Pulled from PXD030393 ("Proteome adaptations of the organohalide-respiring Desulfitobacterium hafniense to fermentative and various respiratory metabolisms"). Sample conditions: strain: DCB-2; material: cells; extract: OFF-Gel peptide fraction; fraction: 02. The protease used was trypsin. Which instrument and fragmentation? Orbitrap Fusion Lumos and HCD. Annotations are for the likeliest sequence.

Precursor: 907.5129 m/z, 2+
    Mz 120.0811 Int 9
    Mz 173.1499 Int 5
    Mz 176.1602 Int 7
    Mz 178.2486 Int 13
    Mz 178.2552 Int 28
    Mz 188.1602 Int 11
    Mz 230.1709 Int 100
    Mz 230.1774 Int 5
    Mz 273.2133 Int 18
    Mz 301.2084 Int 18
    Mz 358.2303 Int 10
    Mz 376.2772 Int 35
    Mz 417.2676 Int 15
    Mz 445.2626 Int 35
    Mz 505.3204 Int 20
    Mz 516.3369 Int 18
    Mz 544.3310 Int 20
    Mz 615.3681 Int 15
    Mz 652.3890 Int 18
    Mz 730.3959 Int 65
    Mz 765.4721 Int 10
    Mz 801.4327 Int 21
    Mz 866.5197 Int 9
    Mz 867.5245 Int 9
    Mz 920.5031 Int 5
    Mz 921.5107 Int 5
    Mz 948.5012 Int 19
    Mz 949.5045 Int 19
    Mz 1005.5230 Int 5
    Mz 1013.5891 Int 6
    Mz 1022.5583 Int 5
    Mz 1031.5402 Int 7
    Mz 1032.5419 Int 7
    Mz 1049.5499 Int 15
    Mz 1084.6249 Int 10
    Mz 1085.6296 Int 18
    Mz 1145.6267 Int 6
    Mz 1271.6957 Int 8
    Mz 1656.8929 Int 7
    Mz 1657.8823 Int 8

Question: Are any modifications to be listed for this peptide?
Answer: Yes, report a TMT 6/10/11-plex tag on the N-terminus and a TMT 6/10/11-plex tag on K13.

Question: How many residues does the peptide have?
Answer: It has 13 residues.

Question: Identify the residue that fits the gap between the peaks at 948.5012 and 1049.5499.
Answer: The separation is 101.0487, consistent with threonine (T) at residue mass 101.0477.

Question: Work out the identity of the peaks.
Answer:
376.28,y1 +K[TMT6plex]
505.32,y2 +E
652.39,y3 +F
765.47,y4 +L
866.52,y5 +T
1013.59,y6 +F
1084.62,y7 +A
301.21,b1 +[TMT6plex]-A
358.23,b2 +G
445.26,b3 +S
544.33,b4 +V
615.37,b5 +A
730.40,b6 +D
801.43,b7 +A
948.50,b8 +F
1049.55,b9 +T
1031.54,b9-H2O
273.21,a1
417.27,a3
516.34,a4
920.50,a8
120.08,F immonium
230.17,intact tag
867.52,y5+i
921.51,a8+i
949.50,b8+i
1032.54,b9-H2O+i

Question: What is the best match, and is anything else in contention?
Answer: [TMT6plex]-AGSVADAFTLFEK[TMT6plex]
Assignment confidence: very strong, 99%

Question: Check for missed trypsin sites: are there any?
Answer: Zero missed sites.

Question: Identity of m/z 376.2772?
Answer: The ion at m/z 376.2772 is y1, corresponding to the last residue (K), charge 1+.

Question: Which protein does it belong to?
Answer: ATP-dependent protease subunit HslV (hslV, B8FRG9), residues 52 to 64.

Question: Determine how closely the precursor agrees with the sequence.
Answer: With a calculated m/z of 907.5086, the error comes to +4.7 ppm.